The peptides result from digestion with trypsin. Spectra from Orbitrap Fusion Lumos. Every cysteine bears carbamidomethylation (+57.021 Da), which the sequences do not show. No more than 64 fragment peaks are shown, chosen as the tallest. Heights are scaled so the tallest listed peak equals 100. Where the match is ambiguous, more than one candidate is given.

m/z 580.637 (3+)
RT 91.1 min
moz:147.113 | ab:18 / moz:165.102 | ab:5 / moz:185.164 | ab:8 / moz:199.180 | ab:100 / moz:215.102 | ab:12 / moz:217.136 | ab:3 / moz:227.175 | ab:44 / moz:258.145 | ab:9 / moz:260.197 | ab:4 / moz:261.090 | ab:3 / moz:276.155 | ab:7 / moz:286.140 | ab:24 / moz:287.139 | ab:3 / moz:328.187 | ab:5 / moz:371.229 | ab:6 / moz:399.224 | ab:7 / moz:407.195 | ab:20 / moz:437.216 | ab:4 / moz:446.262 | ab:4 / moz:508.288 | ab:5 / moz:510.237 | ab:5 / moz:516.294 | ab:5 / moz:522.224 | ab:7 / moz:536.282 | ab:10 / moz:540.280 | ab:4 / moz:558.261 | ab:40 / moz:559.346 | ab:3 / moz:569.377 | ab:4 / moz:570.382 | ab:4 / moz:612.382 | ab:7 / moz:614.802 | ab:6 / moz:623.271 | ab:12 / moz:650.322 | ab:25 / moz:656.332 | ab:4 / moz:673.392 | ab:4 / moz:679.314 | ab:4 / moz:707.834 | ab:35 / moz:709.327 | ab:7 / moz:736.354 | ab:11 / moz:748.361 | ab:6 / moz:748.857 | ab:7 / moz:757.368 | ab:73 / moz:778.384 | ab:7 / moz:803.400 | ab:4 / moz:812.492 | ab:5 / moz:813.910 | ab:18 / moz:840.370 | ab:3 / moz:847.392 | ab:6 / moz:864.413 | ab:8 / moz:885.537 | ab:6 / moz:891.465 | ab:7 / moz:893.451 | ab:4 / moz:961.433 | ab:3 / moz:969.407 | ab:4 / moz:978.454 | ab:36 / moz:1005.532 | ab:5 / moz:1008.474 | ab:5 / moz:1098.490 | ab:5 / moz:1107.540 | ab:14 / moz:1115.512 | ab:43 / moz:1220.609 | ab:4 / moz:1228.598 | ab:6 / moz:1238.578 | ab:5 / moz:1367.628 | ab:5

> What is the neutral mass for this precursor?
1738.889 Da. Working: subtract the proton mass 1.00728 from the m/z, then multiply by 3.

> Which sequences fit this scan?
LLVDAIHNQLTDMEK
Confidence: very high

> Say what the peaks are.
y1	147.113
a2	199.180
int(VD)	215.102
b2	227.175
y2-H2O	258.145
int(ME)	261.090
y2	276.155
int(VDA)	286.140
int(LVD)	328.187
int(LVDA)	399.224
y3	407.195
int(DAIH)	437.216
y4	522.224
y9 2+	558.261
y10 2+	614.802
y5	623.271
y11 2+	650.322
y12 2+	707.834
y6	736.354
y13-H2O 2+	748.361
y13-NH3 2+	748.857
y13 2+	757.368
y14 2+	813.910
y7-NH3	847.392
y7	864.413
y8-NH3	961.433
y8	978.454
y9-NH3	1098.490
y9	1115.512
y10	1228.598

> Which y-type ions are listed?
y1, y2, y3, y4, y5, y6, y7, y8, y9, y10, y11, y12, y13 and y14.

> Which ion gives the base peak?
The identity of the m/z 199.180 peak is a2: the first 2 residues (LL), charge 1+, minus CO.